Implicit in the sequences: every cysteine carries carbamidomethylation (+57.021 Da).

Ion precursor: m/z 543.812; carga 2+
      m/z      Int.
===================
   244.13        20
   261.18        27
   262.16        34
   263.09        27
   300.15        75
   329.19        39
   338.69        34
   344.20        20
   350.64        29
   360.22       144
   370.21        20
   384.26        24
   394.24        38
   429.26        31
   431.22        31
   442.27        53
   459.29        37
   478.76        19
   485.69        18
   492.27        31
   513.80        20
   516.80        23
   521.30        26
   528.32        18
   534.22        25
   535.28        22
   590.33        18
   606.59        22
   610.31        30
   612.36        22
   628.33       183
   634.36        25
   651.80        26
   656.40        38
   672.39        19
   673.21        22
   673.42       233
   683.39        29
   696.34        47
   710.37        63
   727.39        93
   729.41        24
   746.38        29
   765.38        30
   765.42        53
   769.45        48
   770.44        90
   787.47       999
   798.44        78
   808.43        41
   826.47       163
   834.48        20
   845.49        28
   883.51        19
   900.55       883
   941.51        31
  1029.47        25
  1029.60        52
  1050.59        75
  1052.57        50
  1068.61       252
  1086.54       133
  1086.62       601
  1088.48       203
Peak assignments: y3 at 360.22; y4 at 459.29; y5 at 673.42; y6 at 787.47; y6 2+ at 394.24; y7 at 900.55; y8 at 1029.60; b3 at 300.15; b5 at 628.33; b6 at 727.39; b7 at 826.47; y2-NH3 at 244.13; y4-NH3 at 442.27; y5-NH3 at 656.40; y6-NH3 at 770.44; y7-NH3 at 883.51; b5-H2O at 610.31; b6-NH3 at 710.37; parent at 1086.62
Best hit: GEINK(hib)VVNK (prob. 90%)
Monoisotopic mass: 1085.6081 Da
Matched intensity: 67%
Bonds covered: 7 of 8
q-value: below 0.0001

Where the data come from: Taxonomy: Mus musculus. Experimental condition: material: kidney. The enzyme used for digestion was trypsin. Source instrument: timsTOF Pro. The software merged each recognised isotope cluster into one peak at charge 1.